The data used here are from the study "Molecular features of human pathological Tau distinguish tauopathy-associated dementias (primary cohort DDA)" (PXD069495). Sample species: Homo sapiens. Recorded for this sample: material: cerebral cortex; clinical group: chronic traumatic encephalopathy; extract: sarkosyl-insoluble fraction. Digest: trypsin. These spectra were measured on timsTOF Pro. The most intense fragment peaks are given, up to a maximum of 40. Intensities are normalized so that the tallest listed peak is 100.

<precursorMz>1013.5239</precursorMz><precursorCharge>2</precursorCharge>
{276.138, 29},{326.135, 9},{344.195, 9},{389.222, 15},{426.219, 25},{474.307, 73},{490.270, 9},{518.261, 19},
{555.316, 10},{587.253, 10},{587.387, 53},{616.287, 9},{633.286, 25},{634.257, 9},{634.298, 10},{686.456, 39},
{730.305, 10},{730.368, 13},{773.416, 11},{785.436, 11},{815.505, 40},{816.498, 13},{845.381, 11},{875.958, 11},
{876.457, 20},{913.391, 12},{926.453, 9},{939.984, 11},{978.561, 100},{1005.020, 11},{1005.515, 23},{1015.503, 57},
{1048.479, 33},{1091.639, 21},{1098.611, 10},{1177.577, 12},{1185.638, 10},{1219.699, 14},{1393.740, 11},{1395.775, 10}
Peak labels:
y4 474.307
y5 +L 587.387
y6 +V 686.456
y7 +E 815.505
y8 +Y 978.561
y9 +I 1091.639
y10 +Q 1219.699
y11 +C(pam) 1393.740
y14++ +LT(fo)D 875.958
y15++ +Q 939.984
b2 +FQ 276.138
b3 +L 389.222
b4 +T(fo) 518.261
b5 +D 633.286
b8 +C(pam)QI 1048.479
precursor-NH3++ 1005.020
y14++ iso1 876.457
precursor-NH3++ iso1 1005.515
Proposed sequence: FQLT(fo)DC(pam)QIYEVLSVIR, probability 85%
Mods: formylation on T4 and propionamide on C6
Elemental formula: C91H144N22O28S
Calculated mass: 2025.0241 Da
Mass error: +4.5 ppm
Intensity explained: 65%
Bond coverage: 12 of 15